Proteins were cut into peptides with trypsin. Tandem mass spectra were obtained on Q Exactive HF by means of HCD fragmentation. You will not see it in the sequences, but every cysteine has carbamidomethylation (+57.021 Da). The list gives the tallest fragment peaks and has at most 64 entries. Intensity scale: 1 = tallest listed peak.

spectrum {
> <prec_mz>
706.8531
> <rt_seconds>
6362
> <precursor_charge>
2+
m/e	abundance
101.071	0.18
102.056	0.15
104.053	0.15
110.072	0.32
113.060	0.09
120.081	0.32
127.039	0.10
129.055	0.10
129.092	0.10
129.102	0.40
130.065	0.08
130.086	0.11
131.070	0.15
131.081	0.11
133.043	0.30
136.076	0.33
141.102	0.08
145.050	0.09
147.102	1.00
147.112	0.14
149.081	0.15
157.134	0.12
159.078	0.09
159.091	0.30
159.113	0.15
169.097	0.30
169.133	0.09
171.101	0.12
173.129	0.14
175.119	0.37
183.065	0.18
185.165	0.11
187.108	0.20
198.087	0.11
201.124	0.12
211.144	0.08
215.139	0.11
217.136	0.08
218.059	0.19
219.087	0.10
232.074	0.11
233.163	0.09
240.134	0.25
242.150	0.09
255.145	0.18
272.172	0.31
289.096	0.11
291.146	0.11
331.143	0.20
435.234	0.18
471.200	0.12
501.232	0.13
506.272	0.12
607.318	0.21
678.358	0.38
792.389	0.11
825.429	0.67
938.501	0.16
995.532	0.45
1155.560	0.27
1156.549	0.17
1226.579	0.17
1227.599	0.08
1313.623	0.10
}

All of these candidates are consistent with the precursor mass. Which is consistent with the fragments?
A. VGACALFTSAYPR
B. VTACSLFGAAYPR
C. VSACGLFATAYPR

Choose C, VSACGLFATAYPR. Count of matched b and y ions: 5 for A, 6 for B and 13 for C.

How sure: firm, 99%
Peak annotations: [(120.081, "immonium F"), (131.081, "SA-CO internal"), (133.043, "immonium C(cam)"), (136.076, "immonium Y"), (159.078, "SA internal"), (159.113, "a2"), (169.097, "b2-H2O"), (175.119, "y1"), (187.108, "b2"), (218.059, "CG internal"), (232.074, "AC internal"), (240.134, "b3-H2O"), (255.145, "y2-NH3"), (272.172, "y2"), (289.096, "ACG internal"), (331.143, "CGL internal"), (435.234, "y3"), (506.272, "y4"), (607.318, "y5"), (678.358, "y6"), (825.429, "y7"), (938.501, "y8"), (995.532, "y9"), (1155.560, "y10"), (1226.579, "y11"), (1313.623, "y12")]